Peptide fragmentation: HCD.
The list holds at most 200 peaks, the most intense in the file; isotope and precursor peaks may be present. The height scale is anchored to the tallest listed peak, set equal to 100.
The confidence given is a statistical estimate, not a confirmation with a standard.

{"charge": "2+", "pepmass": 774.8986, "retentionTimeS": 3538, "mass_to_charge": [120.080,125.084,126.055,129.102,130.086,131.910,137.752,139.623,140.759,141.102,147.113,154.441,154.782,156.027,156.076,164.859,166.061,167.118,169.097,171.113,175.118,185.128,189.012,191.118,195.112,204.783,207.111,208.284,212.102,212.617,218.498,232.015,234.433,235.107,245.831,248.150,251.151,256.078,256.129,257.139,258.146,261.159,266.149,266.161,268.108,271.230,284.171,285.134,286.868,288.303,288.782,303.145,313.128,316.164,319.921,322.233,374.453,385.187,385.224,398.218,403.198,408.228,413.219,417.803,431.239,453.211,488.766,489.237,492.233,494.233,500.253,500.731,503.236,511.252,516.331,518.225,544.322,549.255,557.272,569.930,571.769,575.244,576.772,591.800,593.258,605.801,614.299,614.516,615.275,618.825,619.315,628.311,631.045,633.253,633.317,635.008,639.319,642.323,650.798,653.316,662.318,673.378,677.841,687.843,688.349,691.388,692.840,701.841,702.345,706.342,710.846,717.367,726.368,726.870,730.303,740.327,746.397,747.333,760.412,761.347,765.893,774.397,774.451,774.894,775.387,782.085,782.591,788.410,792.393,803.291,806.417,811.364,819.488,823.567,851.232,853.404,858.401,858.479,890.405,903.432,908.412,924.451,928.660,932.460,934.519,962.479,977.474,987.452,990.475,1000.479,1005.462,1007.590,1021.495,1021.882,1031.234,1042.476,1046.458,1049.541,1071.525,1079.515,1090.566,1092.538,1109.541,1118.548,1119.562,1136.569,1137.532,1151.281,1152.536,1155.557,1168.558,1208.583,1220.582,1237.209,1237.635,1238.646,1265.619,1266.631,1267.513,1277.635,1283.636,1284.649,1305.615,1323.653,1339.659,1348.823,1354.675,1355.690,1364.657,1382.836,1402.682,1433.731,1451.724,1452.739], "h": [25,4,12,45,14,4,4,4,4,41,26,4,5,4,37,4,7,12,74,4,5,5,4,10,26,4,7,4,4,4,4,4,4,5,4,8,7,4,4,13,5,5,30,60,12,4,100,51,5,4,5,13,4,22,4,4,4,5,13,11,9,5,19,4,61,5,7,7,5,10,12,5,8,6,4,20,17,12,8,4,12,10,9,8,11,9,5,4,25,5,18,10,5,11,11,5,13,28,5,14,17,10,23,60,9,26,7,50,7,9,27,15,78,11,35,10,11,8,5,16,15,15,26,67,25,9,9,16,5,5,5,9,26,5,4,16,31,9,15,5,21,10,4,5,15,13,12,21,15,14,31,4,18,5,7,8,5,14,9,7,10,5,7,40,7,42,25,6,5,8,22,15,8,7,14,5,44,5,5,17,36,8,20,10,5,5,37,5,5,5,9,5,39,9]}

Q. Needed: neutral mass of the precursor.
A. 1547.783 Da. Working: subtract the proton mass 1.00728 from the m/z, then multiply by 2.

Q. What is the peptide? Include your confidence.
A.
1) PPAFSDDKFIFHK: 99%

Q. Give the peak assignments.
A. 147.11 is y1; 284.17 is y2; 431.24 is y3; 544.32 is y4; 691.39 is y5; 819.49 is y6; 934.52 is y7; 1049.54 is y8; 1136.57 is y9; 1283.64 is y10; 642.32 is y10++; 1354.68 is y11; 677.84 is y11++; 1451.72 is y12; 726.37 is y12++; 195.11 is b2; 266.15 is b3; 413.22 is b4; 500.25 is b5; 615.28 is b6; 730.30 is b7; 858.40 is b8; 1005.46 is b9; 503.24 is b9++; 1118.55 is b10; 1265.62 is b11; 633.32 is b11++; 1402.68 is b12; 701.84 is b12++; 129.10 is y1-H2O; 130.09 is y1-NH3; 266.16 is y2-H2O; 1433.73 is y12-H2O; 717.37 is y12-H2O++; 987.45 is b9-H2O; 494.23 is b9-H2O++; 692.84 is b12-H2O++; 167.12 is a2; 385.22 is a4; 977.47 is a9; 765.89 is parent-H2O++; 774.89 is parent++; 141.10 is internal PA-CO; 169.10 is internal PA; 207.11 is internal FS-CO; 235.11 is internal FS; 257.14 is internal FH-CO; 261.16 is internal FI; 285.13 is internal FH; 316.16 is internal PAF; 398.22 is internal IFH; 403.20 is internal PAFS; 408.23 is internal FIF; 518.23 is internal PAFSD; 633.25 is internal PAFSDD; 120.08 is F immonium; 258.15 is internal FH-CO 13C; 702.35 is b12++ 13C; 726.87 is y12++ 13C; 1266.63 is b11 13C; 1284.65 is y10 13C; 1355.69 is y11 13C; 1452.74 is y12 13C

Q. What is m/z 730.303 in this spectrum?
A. m/z 730.303 is labelled b7, which refers to the first 7 residues (PPAFSDD), charge 1+.

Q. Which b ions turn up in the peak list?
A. b2, b3, b4, b5, b6, b7, b8, b9, b10, b11 and b12.

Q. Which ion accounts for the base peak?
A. Peak at m/z 284.171, assigned y2: the last 2 residues (HK), charge 1+.

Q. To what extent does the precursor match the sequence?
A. The mass error is +3.5 ppm, as the calculated m/z is 774.8959.